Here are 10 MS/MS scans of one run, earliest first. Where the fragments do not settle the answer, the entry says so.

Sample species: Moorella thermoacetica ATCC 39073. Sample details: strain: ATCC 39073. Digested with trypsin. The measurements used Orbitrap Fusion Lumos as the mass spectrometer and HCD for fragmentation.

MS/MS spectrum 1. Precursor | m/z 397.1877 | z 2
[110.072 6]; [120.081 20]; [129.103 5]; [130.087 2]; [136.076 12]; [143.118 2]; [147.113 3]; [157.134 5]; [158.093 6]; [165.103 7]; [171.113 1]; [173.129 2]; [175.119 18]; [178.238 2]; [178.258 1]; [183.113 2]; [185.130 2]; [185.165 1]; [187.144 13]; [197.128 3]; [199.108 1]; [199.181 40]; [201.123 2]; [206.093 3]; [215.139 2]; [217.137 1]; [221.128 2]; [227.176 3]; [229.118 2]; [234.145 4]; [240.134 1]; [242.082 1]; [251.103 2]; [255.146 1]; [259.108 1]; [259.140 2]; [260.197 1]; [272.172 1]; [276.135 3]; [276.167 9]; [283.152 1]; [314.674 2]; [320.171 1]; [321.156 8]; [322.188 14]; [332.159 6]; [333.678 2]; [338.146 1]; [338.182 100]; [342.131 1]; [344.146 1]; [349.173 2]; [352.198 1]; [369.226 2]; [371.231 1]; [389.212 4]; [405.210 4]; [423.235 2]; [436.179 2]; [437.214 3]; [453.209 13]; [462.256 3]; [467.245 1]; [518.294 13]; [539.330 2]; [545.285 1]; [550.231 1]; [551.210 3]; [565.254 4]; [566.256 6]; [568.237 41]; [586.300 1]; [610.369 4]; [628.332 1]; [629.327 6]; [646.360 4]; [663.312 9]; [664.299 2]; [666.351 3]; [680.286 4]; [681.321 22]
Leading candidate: unassigned

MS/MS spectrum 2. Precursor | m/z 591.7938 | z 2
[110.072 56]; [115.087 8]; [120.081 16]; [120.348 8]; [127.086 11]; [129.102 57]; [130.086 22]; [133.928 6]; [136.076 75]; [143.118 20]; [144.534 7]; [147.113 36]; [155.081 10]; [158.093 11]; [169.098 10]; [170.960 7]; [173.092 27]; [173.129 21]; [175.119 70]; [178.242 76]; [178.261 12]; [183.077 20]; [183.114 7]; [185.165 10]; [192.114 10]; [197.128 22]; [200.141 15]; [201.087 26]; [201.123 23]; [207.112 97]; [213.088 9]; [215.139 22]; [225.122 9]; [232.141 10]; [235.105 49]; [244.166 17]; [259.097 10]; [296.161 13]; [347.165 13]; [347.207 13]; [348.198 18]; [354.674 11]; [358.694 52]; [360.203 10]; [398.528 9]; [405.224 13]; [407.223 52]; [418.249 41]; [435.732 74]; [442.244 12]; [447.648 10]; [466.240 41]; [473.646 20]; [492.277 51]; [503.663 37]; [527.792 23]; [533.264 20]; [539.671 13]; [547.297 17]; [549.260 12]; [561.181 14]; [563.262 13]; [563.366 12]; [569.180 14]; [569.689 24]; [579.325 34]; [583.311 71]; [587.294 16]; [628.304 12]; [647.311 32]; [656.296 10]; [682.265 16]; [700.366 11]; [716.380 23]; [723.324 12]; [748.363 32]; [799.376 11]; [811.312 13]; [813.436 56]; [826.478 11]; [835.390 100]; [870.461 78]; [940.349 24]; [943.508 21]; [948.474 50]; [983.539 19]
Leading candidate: AYLSTNN[+0.9840]ATAR, very likely, 95%
Ions assigned:
mz,ion
136.076,imm(Y)
158.093,y1-NH3
175.119,y1
207.112,a2
235.105,b2
347.207,y3
348.198,b3
418.249,y4
533.264,y5
647.311,y6
748.363,y7
835.390,y8
948.474,y9

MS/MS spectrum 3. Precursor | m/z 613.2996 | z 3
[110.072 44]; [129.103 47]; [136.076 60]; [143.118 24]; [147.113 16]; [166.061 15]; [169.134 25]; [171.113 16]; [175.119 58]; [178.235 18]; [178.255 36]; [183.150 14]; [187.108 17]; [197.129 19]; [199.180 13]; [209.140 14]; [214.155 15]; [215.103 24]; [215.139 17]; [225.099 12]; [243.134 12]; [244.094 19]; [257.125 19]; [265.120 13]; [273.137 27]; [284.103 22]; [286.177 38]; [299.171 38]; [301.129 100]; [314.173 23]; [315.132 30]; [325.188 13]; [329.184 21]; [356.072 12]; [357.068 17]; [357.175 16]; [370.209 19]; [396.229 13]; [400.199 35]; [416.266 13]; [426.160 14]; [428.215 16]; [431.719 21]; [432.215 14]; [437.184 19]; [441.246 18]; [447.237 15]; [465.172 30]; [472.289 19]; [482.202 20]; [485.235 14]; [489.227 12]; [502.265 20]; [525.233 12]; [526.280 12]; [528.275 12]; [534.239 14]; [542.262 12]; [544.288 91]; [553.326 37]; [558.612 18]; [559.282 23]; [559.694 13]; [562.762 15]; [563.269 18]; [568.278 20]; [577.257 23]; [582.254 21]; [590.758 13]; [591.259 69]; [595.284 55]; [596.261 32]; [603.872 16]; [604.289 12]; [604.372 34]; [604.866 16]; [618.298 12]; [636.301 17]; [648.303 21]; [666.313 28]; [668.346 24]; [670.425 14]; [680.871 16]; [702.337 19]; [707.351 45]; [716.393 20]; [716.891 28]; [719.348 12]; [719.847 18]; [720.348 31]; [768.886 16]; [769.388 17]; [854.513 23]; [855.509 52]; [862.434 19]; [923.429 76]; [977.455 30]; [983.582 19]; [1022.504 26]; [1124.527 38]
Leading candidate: YHVDVVFN[+0.9840]GHDHAVAR via the M+1 peak, toss-up, 55%
Ions assigned:
mz,ion
110.072,imm(H)
136.076,imm(Y)
175.119,y1
273.137,a2
301.129,b2
314.173,int. VDV
400.199,b3
416.266,y4
431.719,y8^2+
489.227,y9^2+
553.326,y5
558.612,y15^3+
562.762,y10^2+
563.269,y10^2+ isotope
668.346,y6
719.348,y13^2+
719.847,y13^2+ isotope
720.348,y13^2+ 2nd isotope
768.886,y14^2+
769.388,y14^2+ isotope
862.434,y8
977.455,y9
1124.527,y10

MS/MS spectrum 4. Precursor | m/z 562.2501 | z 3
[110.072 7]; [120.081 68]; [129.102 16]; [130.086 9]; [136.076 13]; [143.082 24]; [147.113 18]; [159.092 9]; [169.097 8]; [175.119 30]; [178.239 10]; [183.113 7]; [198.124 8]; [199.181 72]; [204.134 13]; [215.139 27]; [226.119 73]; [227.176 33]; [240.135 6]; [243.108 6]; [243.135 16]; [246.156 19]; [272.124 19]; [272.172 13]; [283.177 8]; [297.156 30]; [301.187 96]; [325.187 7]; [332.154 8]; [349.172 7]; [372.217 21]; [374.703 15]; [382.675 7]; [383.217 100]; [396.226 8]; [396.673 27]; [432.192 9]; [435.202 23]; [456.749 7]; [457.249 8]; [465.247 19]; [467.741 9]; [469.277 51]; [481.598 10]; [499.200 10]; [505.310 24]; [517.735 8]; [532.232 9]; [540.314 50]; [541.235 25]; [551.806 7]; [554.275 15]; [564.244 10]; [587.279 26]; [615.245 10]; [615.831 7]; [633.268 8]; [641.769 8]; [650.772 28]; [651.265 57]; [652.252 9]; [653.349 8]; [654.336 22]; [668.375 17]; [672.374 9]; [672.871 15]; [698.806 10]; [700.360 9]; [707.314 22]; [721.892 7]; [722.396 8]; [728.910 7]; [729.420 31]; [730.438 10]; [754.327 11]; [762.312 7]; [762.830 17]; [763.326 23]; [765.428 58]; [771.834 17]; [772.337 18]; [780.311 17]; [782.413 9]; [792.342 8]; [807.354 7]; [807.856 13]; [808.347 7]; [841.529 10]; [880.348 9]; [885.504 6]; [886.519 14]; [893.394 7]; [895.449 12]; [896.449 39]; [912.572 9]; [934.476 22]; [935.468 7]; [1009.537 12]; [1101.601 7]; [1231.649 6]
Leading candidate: AAELAGQELESEMER plus a sodium ion in place of a proton (+21.982 Da), site not determined, very likely, 90%
Ions assigned:
mz,ion
143.082,b2
175.119,y1
272.124,b3
435.202,y3
564.244,y4
615.245,y10^2+
633.268,y5-H2O
641.769,y11-H2O^2+
650.772,y11^2+
651.265,y5
698.806,y12-NH3^2+
707.314,y12^2+
762.312,y6-H2O
762.830,y13-H2O^2+
763.326,y13-NH3^2+
771.834,y13^2+
772.337,y13^2+ isotope
780.311,y6
792.342,b8
807.354,y14^2+
807.856,y14^2+ isotope
893.394,y7

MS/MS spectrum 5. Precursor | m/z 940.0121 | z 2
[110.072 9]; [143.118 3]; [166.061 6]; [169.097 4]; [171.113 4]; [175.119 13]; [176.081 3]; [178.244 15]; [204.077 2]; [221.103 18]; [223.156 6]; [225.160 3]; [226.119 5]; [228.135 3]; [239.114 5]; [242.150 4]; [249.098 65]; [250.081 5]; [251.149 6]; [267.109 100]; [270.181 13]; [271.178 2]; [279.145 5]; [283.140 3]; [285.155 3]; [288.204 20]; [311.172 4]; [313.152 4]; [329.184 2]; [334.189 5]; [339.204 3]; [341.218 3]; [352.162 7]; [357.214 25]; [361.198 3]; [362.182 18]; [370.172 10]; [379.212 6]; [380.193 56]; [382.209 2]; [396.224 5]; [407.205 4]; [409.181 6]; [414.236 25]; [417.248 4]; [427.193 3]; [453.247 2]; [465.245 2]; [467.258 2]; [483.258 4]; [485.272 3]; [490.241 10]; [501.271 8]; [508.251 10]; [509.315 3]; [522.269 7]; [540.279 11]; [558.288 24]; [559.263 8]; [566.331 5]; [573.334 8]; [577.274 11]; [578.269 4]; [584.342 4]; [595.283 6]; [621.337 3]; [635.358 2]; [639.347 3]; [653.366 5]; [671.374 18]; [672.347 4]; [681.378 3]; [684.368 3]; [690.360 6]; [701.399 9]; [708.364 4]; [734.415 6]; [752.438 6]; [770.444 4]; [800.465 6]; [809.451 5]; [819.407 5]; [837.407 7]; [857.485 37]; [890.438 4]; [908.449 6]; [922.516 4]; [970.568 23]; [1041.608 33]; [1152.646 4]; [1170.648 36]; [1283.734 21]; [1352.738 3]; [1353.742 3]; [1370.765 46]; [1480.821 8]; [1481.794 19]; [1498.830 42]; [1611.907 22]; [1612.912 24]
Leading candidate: EHIQSLEALGVQGVEIR via the M+1 peak, near certain, 99%
Ions assigned:
mz,ion
110.072,imm(H)
143.118,int. LG-CO
171.113,int. LG
175.119,y1
223.156,int. HI-CO
228.135,int. VQ
239.114,a2
242.150,int. IQ
249.098,b2-H2O
251.149,int. HI
267.109,b2
270.181,int. LGV
271.178,y2-NH3
285.155,int. GVQ
288.204,y2
311.172,int. IQS-H2O
329.184,int. IQS
341.218,int. ALGV
362.182,b3-H2O
379.212,int. HIQ
380.193,b3
417.248,y3
490.241,b4-H2O
508.251,b4
573.334,y5
577.274,b5-H2O
595.283,b5
684.368,y6-NH3
690.360,b6-H2O
701.399,y6
708.364,b6
800.465,y7
819.407,b7-H2O
837.407,b7
857.485,y8
890.438,b8-H2O
908.449,b8
970.568,y9
1041.608,y10
1152.646,y11-H2O
1170.648,y11
1283.734,y12
1353.742,y13-NH3
1370.765,y13
1480.821,y14-H2O
1481.794,y14-NH3
1498.830,y14
1611.907,y15
1612.912,y15 isotope

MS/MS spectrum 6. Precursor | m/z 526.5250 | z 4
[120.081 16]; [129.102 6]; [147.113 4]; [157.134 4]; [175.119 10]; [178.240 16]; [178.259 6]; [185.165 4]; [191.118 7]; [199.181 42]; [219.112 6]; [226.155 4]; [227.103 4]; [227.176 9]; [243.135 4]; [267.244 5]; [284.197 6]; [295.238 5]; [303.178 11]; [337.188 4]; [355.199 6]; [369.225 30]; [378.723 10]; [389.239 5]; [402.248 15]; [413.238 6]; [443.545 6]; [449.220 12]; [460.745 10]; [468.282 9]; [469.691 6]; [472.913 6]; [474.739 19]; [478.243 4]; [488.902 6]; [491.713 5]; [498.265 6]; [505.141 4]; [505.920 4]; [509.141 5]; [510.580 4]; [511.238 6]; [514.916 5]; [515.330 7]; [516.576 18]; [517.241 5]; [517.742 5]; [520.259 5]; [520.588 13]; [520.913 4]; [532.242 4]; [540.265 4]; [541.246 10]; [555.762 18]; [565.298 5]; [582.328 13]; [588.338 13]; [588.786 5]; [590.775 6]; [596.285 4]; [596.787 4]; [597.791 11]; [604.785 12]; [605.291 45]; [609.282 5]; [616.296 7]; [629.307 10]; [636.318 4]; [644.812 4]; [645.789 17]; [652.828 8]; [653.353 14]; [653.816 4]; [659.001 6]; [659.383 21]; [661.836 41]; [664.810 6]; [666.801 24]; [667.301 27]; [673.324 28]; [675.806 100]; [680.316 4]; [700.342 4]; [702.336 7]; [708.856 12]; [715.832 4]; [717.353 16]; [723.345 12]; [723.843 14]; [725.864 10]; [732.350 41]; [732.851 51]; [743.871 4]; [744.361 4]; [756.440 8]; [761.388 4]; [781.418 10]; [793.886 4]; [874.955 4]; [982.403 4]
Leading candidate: KPELNAQLVAENVAAQLEK with a calcium ion in place of two protons (+37.947 Da); the site is not settled, very likely, 90%
From protein: Small ribosomal subunit protein uS3 (rpsC, Q2RFQ3) | Protein positions: 107-125 | Species: Moorella thermoacetica
Ions assigned:
mz,ion
129.102,y1-H2O
147.113,y1
226.155,b2
284.197,int. LVA
337.188,b3-H2O
355.199,b3
389.239,y3
468.282,b4
511.238,y9-H2O^2+
555.762,y10^2+
565.298,b5-NH3
582.328,b5
588.338,y5
596.285,y11-H2O^2+
596.787,y11-NH3^2+
605.291,y11^2+
616.296,b11^2+
652.828,y12-H2O^2+
653.353,b6
659.383,y6
661.836,y12^2+
664.810,b12-NH3^2+
673.324,b12^2+
717.353,y13-NH3^2+
725.864,y13^2+
761.388,y14^2+
781.418,b7
793.886,b15^2+
874.955,y16^2+

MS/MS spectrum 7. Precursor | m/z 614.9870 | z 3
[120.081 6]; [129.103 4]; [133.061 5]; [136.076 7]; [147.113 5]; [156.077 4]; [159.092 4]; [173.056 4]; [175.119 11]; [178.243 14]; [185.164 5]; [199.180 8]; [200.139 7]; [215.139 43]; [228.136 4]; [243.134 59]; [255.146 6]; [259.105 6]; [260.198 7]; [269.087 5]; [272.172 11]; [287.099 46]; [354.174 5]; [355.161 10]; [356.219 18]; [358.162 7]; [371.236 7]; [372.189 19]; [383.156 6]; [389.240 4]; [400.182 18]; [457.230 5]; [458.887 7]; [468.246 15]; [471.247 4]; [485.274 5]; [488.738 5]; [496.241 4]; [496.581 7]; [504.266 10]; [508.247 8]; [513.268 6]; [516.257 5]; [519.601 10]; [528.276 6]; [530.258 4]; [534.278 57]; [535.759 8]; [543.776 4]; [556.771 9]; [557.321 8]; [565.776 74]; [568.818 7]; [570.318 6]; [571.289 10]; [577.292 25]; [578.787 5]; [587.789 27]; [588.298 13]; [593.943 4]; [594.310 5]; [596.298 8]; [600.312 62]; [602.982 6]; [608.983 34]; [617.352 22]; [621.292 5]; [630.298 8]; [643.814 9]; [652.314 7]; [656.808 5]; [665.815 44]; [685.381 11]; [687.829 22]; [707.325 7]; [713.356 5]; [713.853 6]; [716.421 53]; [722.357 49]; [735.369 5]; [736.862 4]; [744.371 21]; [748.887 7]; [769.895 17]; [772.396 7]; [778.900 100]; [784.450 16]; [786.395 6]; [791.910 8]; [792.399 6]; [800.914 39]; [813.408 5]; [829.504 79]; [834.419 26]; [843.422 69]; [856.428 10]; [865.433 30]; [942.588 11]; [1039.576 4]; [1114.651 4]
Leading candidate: IELIAEPGPTVQWVPR and a calcium ion in place of two protons (+37.947 Da), position not fixed by the fragments, very likely, 90%
Ions assigned:
mz,ion
159.092,imm(W)
175.119,y1
215.139,a2
243.134,b2
255.146,y2-NH3
272.172,y2
356.219,b3
496.581,y13^3+
534.278,y14^3+
557.321,y4
568.818,y10^2+
577.292,y15^3+
608.983,precursor-H2O^3+
652.314,y11^2+
685.381,y5
687.829,y12^2+
707.325,b6
735.369,y13-H2O^2+
744.371,y13^2+
784.450,y6
791.910,y14-H2O^2+
792.399,y14-NH3^2+
800.914,y14^2+
856.428,y15-H2O^2+
865.433,y15^2+
1039.576,y9

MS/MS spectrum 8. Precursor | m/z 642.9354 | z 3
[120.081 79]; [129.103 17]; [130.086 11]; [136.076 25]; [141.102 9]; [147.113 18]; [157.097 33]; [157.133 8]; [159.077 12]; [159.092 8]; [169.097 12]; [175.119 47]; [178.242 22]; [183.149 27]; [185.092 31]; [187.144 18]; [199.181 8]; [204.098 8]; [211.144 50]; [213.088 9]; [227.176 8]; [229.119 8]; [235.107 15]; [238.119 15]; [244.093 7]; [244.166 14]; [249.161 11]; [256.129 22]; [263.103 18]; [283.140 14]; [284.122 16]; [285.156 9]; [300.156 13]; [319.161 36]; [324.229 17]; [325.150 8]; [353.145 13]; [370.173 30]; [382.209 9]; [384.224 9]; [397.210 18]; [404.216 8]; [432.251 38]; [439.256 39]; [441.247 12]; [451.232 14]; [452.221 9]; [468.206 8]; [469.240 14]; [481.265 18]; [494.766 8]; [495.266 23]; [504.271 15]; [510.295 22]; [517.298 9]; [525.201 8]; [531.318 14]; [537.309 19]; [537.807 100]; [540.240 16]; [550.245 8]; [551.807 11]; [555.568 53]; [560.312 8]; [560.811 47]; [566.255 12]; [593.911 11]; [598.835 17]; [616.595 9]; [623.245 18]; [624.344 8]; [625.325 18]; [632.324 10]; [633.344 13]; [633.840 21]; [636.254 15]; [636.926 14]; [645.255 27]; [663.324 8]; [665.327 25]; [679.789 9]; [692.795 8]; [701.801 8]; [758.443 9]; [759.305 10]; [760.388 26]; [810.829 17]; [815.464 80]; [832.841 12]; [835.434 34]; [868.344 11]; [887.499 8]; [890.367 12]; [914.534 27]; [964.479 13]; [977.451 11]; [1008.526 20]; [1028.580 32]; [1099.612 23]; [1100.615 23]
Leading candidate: FDFDIPTLNNGDSYDR plus a potassium ion in place of a proton (+37.956 Da), site not determined, toss-up, 40%
Ions assigned:
mz,ion
120.081,imm(F)
136.076,imm(Y)
175.119,y1
235.107,a2
263.103,b2
525.201,b4
540.240,y4
555.568,y14^3+
593.911,y15^3+
636.254,y11-H2O^2+
636.926,precursor-H2O^3+
645.255,y11^2+
692.795,y12-H2O^2+
701.801,y12^2+
759.305,y13^2+
832.841,y14^2+
890.367,y15^2+

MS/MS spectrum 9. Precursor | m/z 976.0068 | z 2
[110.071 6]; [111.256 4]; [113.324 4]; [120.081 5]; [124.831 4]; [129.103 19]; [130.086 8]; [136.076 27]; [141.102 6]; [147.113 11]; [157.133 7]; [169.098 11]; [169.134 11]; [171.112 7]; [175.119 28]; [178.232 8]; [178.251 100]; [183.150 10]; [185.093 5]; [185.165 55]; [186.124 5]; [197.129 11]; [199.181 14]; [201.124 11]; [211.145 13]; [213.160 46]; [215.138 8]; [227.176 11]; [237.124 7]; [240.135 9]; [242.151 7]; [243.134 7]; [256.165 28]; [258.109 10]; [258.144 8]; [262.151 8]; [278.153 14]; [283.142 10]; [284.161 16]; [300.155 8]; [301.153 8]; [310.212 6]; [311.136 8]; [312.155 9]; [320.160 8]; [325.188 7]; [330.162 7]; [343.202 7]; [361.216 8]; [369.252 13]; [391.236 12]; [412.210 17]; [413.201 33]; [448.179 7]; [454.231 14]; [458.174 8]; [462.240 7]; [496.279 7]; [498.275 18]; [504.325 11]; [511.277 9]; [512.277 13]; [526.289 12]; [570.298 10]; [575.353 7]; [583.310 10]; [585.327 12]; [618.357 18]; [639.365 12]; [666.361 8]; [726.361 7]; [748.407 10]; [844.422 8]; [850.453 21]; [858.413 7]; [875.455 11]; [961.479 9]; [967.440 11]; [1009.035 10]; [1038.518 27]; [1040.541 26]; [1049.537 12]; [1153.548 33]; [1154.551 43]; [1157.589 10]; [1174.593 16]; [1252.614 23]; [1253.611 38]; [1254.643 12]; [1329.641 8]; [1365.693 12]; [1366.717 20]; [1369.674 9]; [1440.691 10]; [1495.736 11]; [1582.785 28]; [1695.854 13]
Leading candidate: unassigned

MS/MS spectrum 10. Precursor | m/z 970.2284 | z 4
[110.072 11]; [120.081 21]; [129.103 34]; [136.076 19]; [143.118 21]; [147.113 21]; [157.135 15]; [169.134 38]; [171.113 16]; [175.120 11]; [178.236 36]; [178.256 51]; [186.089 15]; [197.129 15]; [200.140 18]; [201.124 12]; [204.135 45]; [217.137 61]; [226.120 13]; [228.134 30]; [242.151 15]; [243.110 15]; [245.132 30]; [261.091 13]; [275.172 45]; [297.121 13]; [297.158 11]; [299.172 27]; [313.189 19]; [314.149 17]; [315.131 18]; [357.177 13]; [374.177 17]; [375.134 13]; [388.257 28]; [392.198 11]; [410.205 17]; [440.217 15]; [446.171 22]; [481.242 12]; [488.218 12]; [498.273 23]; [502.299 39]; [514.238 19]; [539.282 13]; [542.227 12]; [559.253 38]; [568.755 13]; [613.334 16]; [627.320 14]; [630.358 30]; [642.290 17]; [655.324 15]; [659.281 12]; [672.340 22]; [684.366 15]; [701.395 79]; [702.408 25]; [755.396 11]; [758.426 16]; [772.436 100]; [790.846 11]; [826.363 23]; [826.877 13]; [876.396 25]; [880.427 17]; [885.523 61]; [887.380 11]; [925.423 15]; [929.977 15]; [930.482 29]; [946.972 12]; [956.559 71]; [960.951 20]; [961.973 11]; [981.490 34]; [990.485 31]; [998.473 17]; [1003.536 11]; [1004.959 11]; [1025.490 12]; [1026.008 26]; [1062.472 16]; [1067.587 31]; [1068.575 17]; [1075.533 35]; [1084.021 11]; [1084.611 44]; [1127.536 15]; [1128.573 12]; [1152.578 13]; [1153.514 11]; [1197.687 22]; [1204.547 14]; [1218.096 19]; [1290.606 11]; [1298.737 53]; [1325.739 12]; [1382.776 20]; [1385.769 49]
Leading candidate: IMENALTSNNNQIDAVVASNDSTAGGAIQALAAQNLAGK plus a sodium ion in place of a proton (+21.982 Da), site not determined, very likely, 90%
From protein: D-xylose-binding periplasmic protein (Moth_2022, Q2RGX1) | Protein positions: 223-261 | Species: Moorella thermoacetica
Ions assigned:
mz,ion
129.103,y1-H2O
143.118,int. AV-CO
147.113,y1
171.113,int. AV
186.089,int. NA
200.140,int. NL-CO
204.135,y2
217.137,a2
228.134,int. NL
242.151,int. QI
243.110,int. NQ
245.132,b2
261.091,int. ME
275.172,y3
297.121,int. ENA-H2O
299.172,int. NAL
313.189,int. AIQ
315.131,int. ENA
357.177,int. QID
374.177,b3
375.134,int. MEN
388.257,y4
446.171,int. MENA
488.218,b4
502.299,y5
542.227,b5-NH3
559.253,b5
613.334,y6-NH3
630.358,y6
655.324,b6-NH3
672.340,b6
684.366,y7-NH3
701.395,y7
755.396,y8-NH3
772.436,y8
885.523,y9
946.972,y20^2+
956.559,y10
981.490,y21-H2O^2+
990.485,y21^2+
1026.008,y22^2+
1067.587,y11-NH3
1075.533,y23^2+
1084.611,y11
1197.687,y12
1218.096,y26^2+
1325.739,y14
1382.776,y15